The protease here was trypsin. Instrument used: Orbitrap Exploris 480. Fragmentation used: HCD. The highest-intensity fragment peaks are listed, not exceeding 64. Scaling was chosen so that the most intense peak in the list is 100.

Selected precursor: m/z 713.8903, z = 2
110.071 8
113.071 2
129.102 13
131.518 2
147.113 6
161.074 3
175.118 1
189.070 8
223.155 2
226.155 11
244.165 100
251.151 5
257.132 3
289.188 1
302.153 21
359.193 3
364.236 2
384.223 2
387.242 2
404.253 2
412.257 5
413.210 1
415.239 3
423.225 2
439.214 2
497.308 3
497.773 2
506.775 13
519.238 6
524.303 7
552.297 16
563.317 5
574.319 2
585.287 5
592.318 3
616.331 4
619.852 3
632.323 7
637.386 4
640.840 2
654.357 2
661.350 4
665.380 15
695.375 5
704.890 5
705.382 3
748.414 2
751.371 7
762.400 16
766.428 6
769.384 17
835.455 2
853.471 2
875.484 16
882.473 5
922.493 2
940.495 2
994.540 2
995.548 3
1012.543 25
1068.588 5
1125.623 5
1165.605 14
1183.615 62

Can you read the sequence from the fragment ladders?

The precursor ion (m/z 713.8903, charge 2+) has a neutral mass of 1425.766 Da.

y-ion series, C-terminus onward, starting at 19.018 (water plus a proton):
y1 147.113: +128.095 = K
y2 244.165: +97.052 = P
y3 359.193: +115.028 = D
y5 574.319: +215.126 = a gap that may be K + S (this step gives no order)
y6 661.350: +87.031 = S
y7 762.400: +101.050 = T
y8 875.484: +113.084 = L/I
y9 1012.543: +137.059 = H
y10 1125.623: +113.080 = L/I
Spacing between the final y ion and MH+: 301.15 = an unread stretch

b series, reading in from the N-terminus, initial value a proton (1.007):
b2 189.070: +188.063 = a gap that may be G + M, or S + T (this step gives no order)
b3 302.153: +113.083 = L/I
b4 415.239: +113.086 = L/I
b5 552.297: +137.058 = H
b6 665.380: +113.083 = L/I
b7 766.428: +101.048 = T
b9 940.495: +174.067 = perhaps S + S
b10 1068.588: +128.093 = K
b11 1183.615: +115.027 = D
End of the b ladder to MH+ - H2O: 225.15 = a gap that may be K + P (this step gives no order)

Joining the ladders at b 940.495 and y 574.319: 87.03 = S

Together the steps give [gap 188.063]LLHLTSSKDPK, with each open stretch written as its mass. L stands for leucine or isoleucine, which have the same mass.

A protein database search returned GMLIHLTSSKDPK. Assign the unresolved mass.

Gap 188.063 -> GM (188.062)
Calculated mass 1425.765 Da; observed 1425.766 Da.

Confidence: very high, 99%
Identified fragments: H immonium = 110.071, y1-18 = 129.102, y1 = 147.113, a2 = 161.074, b2 = 189.070, IH-28 internal = 223.155, y2-18 = 226.155, y2 = 244.165, IH internal = 251.151, b3 = 302.153, y3 = 359.193, LIH internal = 364.236, a4 = 387.242, b4 = 415.239, y9-18^2 = 497.773, y9^2 = 506.775, a5 = 524.303, b5 = 552.297, y10^2 = 563.317, y5 = 574.319, b12-17^2 = 632.323, a6 = 637.386, b12^2 = 640.840, y6 = 661.350, b6 = 665.380, prec-18^2 = 704.890, prec-17^2 = 705.382, b7-18 = 748.414, y7 = 762.400, b7 = 766.428, b8-18 = 835.455, y8 = 875.484, b9 = 940.495, y9-18 = 994.540, y9 = 1012.543, b10 = 1068.588, y10 = 1125.623, b11-18 = 1165.605, b11 = 1183.615